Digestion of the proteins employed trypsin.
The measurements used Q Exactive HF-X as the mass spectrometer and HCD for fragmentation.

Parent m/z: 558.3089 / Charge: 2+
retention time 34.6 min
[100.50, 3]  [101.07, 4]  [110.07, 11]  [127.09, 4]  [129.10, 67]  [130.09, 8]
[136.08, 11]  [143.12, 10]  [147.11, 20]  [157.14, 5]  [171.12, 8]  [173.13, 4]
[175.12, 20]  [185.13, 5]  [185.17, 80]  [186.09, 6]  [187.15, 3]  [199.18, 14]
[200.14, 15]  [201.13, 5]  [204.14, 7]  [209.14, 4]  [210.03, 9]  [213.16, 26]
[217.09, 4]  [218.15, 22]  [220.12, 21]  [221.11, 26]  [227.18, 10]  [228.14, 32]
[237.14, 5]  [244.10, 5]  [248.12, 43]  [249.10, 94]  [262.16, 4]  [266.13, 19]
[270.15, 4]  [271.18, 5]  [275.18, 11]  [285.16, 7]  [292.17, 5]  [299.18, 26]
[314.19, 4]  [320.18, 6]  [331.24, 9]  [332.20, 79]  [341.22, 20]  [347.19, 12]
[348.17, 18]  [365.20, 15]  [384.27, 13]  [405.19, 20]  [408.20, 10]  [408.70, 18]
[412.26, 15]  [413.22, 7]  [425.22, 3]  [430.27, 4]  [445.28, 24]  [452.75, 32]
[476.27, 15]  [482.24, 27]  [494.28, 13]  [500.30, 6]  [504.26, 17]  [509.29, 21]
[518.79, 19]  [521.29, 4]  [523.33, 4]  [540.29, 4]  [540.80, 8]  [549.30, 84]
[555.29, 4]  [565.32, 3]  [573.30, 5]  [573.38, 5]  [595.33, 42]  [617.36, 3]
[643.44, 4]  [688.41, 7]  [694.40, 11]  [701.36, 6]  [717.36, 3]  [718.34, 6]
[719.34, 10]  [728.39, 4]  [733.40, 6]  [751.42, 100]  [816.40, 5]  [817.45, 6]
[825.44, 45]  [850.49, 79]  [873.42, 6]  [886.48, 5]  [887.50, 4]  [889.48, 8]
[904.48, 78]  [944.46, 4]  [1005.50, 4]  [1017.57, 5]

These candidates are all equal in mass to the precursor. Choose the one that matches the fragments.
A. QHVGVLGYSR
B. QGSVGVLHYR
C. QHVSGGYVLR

The peptide is QHVGVLGYSR (A).

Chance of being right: 99%
Annotated peaks: 175.12 -> y(1) +R, 262.16 -> y(2) +S, 425.22 -> y(3) +Y, 482.24 -> y(4) +G, 595.33 -> y(5) +L, 694.40 -> y(6) +V, 751.42 -> y(7) +G, 850.49 -> y(8) +V, 494.28 -> y(9)^2 +H, 266.13 -> b(2) +QH, 365.20 -> b(3) +V, 521.29 -> b(5) +GV, 248.12 -> b(2)-H2O, 249.10 -> b(2)-NH3, 347.19 -> b(3)-H2O, 348.17 -> b(3)-NH3, 405.19 -> b(4)-NH3, 504.26 -> b(5)-NH3, 101.07 -> a(1), 549.30 -> precursor-H2O^2, 110.07 -> imm(H), 136.08 -> imm(Y)